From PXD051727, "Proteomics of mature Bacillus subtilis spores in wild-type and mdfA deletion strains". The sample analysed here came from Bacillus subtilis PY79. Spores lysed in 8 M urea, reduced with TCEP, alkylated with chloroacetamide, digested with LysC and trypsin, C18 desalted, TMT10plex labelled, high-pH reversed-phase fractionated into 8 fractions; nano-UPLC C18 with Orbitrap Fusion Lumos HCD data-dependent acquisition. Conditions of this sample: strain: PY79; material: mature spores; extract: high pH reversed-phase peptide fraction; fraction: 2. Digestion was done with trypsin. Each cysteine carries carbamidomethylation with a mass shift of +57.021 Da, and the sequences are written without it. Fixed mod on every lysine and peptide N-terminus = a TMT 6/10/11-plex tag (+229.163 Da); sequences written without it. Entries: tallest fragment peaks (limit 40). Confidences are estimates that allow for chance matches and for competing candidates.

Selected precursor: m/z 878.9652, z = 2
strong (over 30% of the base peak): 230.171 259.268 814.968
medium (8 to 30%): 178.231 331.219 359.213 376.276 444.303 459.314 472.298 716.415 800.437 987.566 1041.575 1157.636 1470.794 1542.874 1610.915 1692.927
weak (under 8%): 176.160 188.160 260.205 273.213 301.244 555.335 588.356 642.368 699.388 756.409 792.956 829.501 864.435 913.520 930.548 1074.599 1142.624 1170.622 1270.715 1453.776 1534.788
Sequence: EIM(ox)SGTIQEM(ox)K
Confidence in the match: fairly confident
Next best: none in contention
Elemental formula: C68[13C]8H131N15[15N]2O25S2
Precursor error: +0.3 ppm
Share of listed intensity explained: 47%
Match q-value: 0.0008
From protein: Uncharacterized lipoprotein YutC (yutC, O32128)
Organism: Bacillus subtilis
Measured neutral mass: 1755.916 Da
Order not fixed by the main ion series: M3-T6, I7-M10
Assigned peaks: 230.171 intact tag; 331.219 a(1); 359.213 b(1); 376.276 y(1); 444.303 a(2); 459.314 y(2)-CH4SO; 472.298 b(2); 555.335 b(3)-CH4SO; 588.356 y(3)-CH4SO; 642.368 b(4)-CH4SO; 699.388 b(5)-CH4SO; 716.415 y(4)-CH4SO; 800.437 b(6)-CH4SO; 829.501 y(5)-CH4SO; 864.435 b(6); 913.520 b(7)-CH4SO; 930.548 y(6)-CH4SO; 987.566 y(7)-CH4SO; 1041.575 b(8)-CH4SO; 1074.599 y(8)-CH4SO; 1170.622 b(9)-CH4SO